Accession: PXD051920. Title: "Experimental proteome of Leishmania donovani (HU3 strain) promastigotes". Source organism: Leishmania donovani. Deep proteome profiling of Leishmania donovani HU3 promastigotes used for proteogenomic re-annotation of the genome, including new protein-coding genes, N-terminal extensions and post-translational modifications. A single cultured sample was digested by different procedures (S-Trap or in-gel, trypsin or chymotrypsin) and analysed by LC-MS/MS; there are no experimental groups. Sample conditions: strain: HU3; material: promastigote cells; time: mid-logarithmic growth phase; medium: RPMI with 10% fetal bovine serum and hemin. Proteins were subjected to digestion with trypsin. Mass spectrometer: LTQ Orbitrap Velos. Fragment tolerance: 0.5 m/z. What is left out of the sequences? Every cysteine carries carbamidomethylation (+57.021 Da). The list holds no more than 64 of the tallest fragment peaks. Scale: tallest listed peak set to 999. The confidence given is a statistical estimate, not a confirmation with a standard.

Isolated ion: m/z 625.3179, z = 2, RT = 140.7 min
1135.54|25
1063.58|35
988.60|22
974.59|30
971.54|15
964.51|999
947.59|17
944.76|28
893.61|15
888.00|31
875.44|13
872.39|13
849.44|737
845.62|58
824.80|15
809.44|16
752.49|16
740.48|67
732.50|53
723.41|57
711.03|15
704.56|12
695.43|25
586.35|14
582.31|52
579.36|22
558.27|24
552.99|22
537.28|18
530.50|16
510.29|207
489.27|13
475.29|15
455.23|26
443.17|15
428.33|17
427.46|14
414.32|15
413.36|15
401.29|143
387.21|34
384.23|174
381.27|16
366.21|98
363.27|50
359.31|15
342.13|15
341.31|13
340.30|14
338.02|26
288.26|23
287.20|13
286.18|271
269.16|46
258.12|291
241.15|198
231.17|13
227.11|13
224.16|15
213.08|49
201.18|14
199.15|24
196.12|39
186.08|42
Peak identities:
a2 258.12
b2-NH3 269.16
b2 286.18
y3 363.27
b3-NH3 384.23
b3 401.29
y4 510.29
b6-NH3 723.41
b6 740.48
y7 849.44
y8 964.51
b8 988.60
y9 1063.58
Suggested sequence: WVDPEIFTSR (99%)
Molecular formula: C58H84N14O17
Monoisotopic mass: 1248.6139 Da
Intensity explained: 69%
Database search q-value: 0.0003
Precursor neutral mass: 1248.621 Da